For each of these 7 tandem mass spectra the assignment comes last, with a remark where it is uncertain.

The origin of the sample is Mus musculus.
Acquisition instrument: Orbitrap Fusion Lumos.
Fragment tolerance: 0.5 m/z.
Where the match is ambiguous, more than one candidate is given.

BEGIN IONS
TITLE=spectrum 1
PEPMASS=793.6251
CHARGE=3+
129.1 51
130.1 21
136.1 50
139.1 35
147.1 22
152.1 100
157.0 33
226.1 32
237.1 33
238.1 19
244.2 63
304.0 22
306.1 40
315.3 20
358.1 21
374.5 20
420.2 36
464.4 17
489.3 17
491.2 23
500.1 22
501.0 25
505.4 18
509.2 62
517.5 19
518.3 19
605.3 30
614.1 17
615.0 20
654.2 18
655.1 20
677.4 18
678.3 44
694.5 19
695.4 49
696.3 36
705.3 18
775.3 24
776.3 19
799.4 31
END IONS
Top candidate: ERGPS[Phospho]PEGSSSSES[Phospho]S[Phospho]PEHAPK
How sure: very weak, 20%
Other candidates: ERGPS[Phospho]PEGSS[Phospho]SSESS[Phospho]PEHAPK (very weak, 15%); ERGPS[Phospho]PEGSSSS[Phospho]ESS[Phospho]PEHAPK (very weak, 15%); ERGPS[Phospho]PEGSSS[Phospho]SESS[Phospho]PEHAPK (very weak, 10%)
The peaks do not settle the modification site.
Interpreted peaks (first sequence):
y1	147.1
y2	244.2
y3	315.3
y6	678.3
y10^2+	615.0
b9^2+	489.3
y1-18	129.1
y2-18	226.1
b5-98	509.2
b6-98^2+ or b5^2+	304.0

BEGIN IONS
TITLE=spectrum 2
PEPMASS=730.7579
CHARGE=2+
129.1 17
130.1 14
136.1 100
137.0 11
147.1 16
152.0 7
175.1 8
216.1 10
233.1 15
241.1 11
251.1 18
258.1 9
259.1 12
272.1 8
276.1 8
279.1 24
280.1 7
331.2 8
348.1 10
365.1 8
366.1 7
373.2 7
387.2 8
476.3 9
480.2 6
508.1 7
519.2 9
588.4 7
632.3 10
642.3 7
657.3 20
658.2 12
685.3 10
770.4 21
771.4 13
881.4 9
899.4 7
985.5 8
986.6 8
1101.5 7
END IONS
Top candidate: unknown

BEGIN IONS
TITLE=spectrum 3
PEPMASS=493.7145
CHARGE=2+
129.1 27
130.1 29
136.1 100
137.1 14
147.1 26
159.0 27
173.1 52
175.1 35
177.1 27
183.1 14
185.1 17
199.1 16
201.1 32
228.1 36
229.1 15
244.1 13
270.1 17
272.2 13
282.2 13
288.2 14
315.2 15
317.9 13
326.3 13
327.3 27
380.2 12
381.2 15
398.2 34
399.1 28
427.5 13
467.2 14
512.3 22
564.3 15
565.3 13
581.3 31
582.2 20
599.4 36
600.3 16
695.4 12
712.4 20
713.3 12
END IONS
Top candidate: SLSQS[Phospho]NLAS
How sure: weak, 50%
Other candidates: SLSQSNLAS[Phospho] (weak, 40%); SLS[Phospho]QSNLAS (very weak, 10%)
The peaks do not settle the modification site.
Interpreted peaks (first sequence):
y2	177.1
b2	201.1
b3	288.2
y2-18	159.0
y3-18	272.2
b2-18	183.1
b3-18	270.1
b4-18	398.2
b6-98	599.4
b7-98	712.4
a2	173.1
b6-98 isotope	600.3

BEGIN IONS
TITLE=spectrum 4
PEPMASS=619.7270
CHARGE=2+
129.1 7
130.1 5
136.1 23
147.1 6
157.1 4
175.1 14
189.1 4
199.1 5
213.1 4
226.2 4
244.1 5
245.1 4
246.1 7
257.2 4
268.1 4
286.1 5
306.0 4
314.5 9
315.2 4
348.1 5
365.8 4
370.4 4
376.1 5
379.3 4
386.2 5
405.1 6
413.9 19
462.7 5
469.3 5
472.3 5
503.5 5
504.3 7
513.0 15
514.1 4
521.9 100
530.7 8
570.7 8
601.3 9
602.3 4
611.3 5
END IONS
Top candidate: SES[Phospho]EDS[Phospho]IRR
How sure: weak, 60%
Other candidates: S[Phospho]ESEDS[Phospho]IRR (weak, 40%)
The peaks do not settle the modification site.
Interpreted peaks (first sequence):
y1	175.1
b4	513.0
y1-18	157.1
b2-18	199.1
b3-98	286.1
a2	189.1
prec-98^2+	570.7
b4 isotope	514.1

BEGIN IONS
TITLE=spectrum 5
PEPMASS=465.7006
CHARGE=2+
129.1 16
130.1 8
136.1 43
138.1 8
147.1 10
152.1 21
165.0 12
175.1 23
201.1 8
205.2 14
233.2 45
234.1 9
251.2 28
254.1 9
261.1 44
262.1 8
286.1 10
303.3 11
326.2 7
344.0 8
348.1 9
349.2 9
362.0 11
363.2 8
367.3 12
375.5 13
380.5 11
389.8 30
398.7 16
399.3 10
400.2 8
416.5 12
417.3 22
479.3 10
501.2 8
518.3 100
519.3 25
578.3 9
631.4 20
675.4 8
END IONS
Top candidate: S[Phospho]ASSVGTNK
How sure: strong, 85%
Other candidates: SAS[Phospho]SVGTNK (very weak, 10%)
The peaks do not settle the modification site.
Interpreted peaks (first sequence):
y1	147.1
y2	261.1
y3	362.0
y5	518.3
y6^2+	303.3
b3	326.2
y1-18	129.1
y3-18	344.0
y5-17	501.2
y5 isotope	519.3

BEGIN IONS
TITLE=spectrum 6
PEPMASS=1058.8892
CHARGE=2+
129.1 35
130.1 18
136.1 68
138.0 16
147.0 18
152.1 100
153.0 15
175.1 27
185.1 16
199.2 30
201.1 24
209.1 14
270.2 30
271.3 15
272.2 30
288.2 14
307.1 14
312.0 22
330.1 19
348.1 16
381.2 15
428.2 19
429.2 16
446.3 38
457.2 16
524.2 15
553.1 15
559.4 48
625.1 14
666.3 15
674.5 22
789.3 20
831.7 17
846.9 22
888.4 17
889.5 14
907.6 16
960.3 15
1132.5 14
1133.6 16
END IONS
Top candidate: S[Phospho]EAEDDEEDEVDDLPSSR
How sure: very strong, 99%
Other candidates: none found
Interpreted peaks:
y1	175.1
y4	446.3
y5	559.4
y6	674.5
y7	789.3
y8	888.4
y10	1132.5
y4-18	428.2
b2-98	199.2
b3-98	270.2

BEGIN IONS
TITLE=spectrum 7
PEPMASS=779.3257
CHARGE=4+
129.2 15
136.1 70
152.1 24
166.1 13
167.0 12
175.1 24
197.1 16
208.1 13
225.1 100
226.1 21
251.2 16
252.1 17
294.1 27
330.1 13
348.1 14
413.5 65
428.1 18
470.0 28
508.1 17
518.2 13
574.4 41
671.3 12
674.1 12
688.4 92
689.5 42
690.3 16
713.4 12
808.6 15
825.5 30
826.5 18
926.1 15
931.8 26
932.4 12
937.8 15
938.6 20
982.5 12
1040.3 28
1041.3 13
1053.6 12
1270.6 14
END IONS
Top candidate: no peptide assigned